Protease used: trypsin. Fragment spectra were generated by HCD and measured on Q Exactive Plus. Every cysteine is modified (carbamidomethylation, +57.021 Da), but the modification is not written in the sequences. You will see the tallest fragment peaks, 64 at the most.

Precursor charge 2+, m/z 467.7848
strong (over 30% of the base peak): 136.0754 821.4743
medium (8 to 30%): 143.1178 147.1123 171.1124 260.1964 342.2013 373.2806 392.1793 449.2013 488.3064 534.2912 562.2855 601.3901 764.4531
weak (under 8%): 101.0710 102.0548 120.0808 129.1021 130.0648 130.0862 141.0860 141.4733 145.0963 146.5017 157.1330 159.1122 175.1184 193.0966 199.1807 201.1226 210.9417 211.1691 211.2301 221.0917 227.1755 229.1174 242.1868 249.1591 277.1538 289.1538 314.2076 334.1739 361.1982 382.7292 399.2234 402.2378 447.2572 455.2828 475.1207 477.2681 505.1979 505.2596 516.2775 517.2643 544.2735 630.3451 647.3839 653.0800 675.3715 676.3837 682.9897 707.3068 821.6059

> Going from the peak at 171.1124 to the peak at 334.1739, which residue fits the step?
The residue mass of tyrosine (Y) is 163.0633, which matches the gap of 163.0615.

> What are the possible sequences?
IGYLDIIK
Estimated probability: 99%
Next best: -

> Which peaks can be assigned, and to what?
821.47 [y_7]; 136.08 [imm(Y)]; 764.45 [y_6]; 449.20 [internal GYLD]; 562.29 [b_5]; 601.39 [y_5]; 171.11 [b_2]; 260.20 [y_2]; 147.11 [y_1]; 488.31 [y_4]; 143.12 [a_2]; 392.18 [internal YLD]; 534.29 [a_5]; 373.28 [y_3]; 342.20 [internal LDI]; 129.10 [y_1-H2O]; 334.17 [b_3]; 221.09 [internal GY]; 130.09 [y_1-NH3]; 249.16 [internal YL-CO]; 229.12 [internal LD]; 193.10 [internal GY-CO]; 675.37 [b_6]; 544.27 [b_5-H2O]; 201.12 [internal LD-CO]; 227.18 [internal II]; 277.15 [internal YL]; 242.19 [y_2-H2O]; 455.28 [internal LDII]; 382.73 [y_6²⁺]; 199.18 [internal II-CO]; 447.26 [b_4]; 402.24 [y_7-H2O²⁺]

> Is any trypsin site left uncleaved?
Missed sites: 0.